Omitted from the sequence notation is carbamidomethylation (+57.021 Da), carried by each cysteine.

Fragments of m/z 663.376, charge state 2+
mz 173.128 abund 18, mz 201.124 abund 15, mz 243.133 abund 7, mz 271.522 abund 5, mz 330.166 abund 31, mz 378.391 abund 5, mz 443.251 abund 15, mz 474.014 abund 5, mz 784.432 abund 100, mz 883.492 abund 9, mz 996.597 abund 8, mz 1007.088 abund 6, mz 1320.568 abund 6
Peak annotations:
* 784.43 = y(7)
* 201.12 = b(2)
* 330.17 = b(3)
* 443.25 = b(4)
* 173.13 = a(2)
* 243.13 = int(IE)
Plausible peptides:
* SIELVPLAAQER - 90%
Modified residues: none | Elemental formula: C58H100N16O19 | Monoisotopic mass: 1324.7351 Da | Matched intensity: 81% | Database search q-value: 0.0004 | From protein: Phosphatidate phosphatase LPIN3 (BV898_11288, A0A1W0WH86) | Protein positions: 592-603 | Neutral mass: 1324.737 Da | Order not fixed by the main ion series: S1-I2, P6-R12

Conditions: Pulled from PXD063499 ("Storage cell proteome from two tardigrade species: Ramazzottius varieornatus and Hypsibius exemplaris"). The study's record names Ramazzottius varieornatus and Hypsibius exemplaris. The protease here was trypsin. Spectra were recorded on Orbitrap Exploris 480 using HCD fragmentation.